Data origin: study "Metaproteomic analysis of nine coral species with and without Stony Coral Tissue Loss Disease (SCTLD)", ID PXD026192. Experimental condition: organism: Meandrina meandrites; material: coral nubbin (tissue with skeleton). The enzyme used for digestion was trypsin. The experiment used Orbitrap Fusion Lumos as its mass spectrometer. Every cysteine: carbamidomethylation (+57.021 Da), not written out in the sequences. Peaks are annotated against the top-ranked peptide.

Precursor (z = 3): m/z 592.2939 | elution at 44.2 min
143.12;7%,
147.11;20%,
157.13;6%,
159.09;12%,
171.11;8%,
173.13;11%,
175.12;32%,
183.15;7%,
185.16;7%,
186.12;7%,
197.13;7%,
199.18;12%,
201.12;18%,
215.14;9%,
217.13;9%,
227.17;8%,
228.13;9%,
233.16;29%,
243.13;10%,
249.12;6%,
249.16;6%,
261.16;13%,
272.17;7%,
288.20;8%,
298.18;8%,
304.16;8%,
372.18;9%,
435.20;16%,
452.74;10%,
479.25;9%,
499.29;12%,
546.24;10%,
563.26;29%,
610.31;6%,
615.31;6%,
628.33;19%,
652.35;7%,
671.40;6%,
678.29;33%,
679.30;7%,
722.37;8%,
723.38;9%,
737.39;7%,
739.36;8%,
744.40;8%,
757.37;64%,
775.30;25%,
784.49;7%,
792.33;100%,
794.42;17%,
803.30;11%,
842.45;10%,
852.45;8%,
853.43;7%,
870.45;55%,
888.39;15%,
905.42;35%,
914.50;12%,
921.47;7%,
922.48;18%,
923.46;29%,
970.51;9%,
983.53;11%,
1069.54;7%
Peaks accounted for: 792.33 -> y6, 757.37 -> b6, 870.45 -> b7, 905.42 -> y7, 678.29 -> y5, 175.12 -> y1, 563.26 -> y4, 775.30 -> y6-NH3, 628.33 -> b5, 435.20 -> y3, 888.39 -> y7-NH3, 199.18 -> internal LL-CO, 499.29 -> b4, 983.53 -> b8, 842.45 -> a7, 243.13 -> internal EL, 546.24 -> y4-NH3, 215.14 -> internal EL-CO, 228.13 -> internal LN, 372.18 -> internal ELE, 227.17 -> internal LL, 739.36 -> b6-H2O, 304.16 -> y2, 852.45 -> b7-H2O, 853.43 -> b7-NH3
Top candidate: KQELEELLNDQMER, probability 99%
Modified residues: none | Error: +1.8 ppm | Backbone bonds with an ion: 10 of 13